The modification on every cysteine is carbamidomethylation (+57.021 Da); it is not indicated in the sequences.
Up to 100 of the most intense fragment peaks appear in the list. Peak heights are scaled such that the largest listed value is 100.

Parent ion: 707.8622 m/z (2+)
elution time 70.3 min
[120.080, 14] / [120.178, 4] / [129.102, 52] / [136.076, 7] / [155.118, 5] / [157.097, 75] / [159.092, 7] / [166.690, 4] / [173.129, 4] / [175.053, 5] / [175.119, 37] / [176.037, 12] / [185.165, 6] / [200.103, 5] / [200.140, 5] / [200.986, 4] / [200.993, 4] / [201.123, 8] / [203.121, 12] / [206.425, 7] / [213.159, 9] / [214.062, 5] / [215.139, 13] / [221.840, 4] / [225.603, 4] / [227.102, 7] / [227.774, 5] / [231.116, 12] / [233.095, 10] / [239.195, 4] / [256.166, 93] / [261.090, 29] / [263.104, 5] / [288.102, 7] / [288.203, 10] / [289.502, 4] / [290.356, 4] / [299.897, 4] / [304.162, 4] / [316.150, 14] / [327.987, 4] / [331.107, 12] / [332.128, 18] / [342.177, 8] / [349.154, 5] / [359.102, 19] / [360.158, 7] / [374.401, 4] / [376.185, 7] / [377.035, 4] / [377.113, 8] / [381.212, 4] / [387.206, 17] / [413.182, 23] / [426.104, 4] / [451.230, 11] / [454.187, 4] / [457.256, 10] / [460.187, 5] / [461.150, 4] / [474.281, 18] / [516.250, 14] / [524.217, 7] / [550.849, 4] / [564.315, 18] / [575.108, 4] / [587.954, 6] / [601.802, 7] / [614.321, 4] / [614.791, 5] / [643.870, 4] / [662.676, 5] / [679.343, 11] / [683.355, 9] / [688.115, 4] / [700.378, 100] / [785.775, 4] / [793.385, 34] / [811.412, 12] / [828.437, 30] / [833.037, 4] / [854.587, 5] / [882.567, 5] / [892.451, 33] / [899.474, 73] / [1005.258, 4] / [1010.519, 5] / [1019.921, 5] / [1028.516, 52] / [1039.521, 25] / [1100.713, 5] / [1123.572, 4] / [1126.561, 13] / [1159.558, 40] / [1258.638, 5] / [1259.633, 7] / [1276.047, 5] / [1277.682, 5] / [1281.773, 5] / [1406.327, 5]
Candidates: {"[+43.0058]-LVMEAQPEWLR": "99%"}
Mods: carbamylation on the N-terminus | Formula: C63H99N17O18S | Monoisotopic mass: 1413.7075 Da | Error: +1.7 ppm | Protein match: Protein bicaudal D homolog 2 (BICD2, Q8TD16) | Position in protein: 13-23 | Protein's organism: Homo sapiens
Fragment matches:
| m/z | ion |
|---|---|
| 175.119 | y1 +R |
| 288.203 | y2 +L |
| 474.281 | y3 +W |
| 700.378 | y5 +PE |
| 828.437 | y6 +Q |
| 899.474 | y7 +A |
| 1028.516 | y8 +E |
| 1159.558 | y9 +M |
| 157.097 | b1 +[+43.0058]-L |
| 256.166 | b2 +V |
| 387.206 | b3 +M |
| 516.250 | b4 +E |
| 457.256 | y3-NH3 |
| 683.355 | y5-NH3 |
| 342.177 | y5-NH3++ |
| 811.412 | y6-NH3 |
| 129.102 | a1 |
| 200.103 | internal AQ |
| 203.121 | internal VM-CO |
| 227.102 | internal PE |
| 231.116 | internal VM |
| 233.095 | internal ME-CO |
| 261.090 | internal ME |
| 332.128 | internal MEA |
| 360.158 | internal VME |
| 413.182 | internal PEW |
| 460.187 | internal MEAQ |
| 159.092 | imm W |

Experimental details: Species: Homo sapiens. Experimental condition: clinical group: histologically normal; time: adult; material: monocytes; extract: basic reversed-phase peptide fractionation; method: basic reversed-phase fractionation, LTQ Orbitrap Elite; fraction: 25. Enzyme: trypsin. Fragmentation mode: HCD.